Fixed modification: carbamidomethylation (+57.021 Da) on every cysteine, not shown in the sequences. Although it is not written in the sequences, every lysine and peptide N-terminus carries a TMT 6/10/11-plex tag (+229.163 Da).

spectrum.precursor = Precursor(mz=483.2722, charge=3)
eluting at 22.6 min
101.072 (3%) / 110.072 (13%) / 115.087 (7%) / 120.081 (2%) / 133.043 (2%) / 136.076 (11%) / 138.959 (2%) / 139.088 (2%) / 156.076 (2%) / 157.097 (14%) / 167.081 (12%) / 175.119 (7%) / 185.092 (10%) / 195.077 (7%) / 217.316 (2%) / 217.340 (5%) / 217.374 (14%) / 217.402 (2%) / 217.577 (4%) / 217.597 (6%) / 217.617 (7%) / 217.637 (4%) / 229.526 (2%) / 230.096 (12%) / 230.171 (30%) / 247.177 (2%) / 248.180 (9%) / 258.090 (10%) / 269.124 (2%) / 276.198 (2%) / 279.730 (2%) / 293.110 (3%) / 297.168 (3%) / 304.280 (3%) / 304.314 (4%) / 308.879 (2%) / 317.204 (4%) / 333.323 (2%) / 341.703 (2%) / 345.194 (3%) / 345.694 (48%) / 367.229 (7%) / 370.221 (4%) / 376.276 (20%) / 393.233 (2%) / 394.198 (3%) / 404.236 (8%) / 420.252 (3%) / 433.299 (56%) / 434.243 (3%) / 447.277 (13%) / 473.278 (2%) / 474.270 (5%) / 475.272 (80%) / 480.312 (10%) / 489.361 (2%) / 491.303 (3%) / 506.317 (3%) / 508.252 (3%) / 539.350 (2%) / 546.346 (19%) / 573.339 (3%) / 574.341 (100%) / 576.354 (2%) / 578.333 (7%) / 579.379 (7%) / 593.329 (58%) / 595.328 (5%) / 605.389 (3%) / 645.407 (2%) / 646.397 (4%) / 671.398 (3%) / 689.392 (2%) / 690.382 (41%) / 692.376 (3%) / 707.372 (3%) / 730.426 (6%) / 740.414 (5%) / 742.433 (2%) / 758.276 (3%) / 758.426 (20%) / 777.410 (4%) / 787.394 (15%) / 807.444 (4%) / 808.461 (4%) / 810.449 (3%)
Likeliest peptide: SSAVPSPCGK [very high, 99%]
PTMs: only the fixed ones; Elemental formula: C56[13C]8H108N14[15N]2O19S; Mass error: +2.8 ppm; Protein: Very long-chain specific acyl-CoA dehydrogenase, mitochondrial (Acadvl, P45953); Species: Rattus norvegicus; Observed mass: 1446.795 Da; Residues whose order the peaks leave open: none
Ion assignments: 133.043 -> imm C(cam); 157.097 -> internal-PS-CO; 167.081 -> internal-PS-H2O; 185.092 -> internal-PS; 230.096 -> internal-PC-CO; 230.171 -> whole tag; 258.090 -> internal-PC; 297.168 -> y(3)++; 317.204 -> b(1); 345.694 -> y(4)++; 376.276 -> y(1); 404.236 -> b(2); 433.299 -> y(2); 447.277 -> a(3); 475.272 -> b(3); 546.346 -> a(4); 574.341 -> b(4); 593.329 -> y(3); 671.398 -> b(5); 690.382 -> y(4); 730.426 -> a(6); 740.414 -> b(6)-H2O; 758.426 -> b(6); 777.410 -> y(5)

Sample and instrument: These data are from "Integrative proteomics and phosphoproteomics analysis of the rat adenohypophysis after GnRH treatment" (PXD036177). Sample organism: Rattus norvegicus. Experimental condition: material: adenohypophysis; multiplexed conditions: negative control and GnRH (gonadorelin) treated. Digest: trypsin. For these measurements the instrument was Q Exactive HF and fragmentation was done by HCD.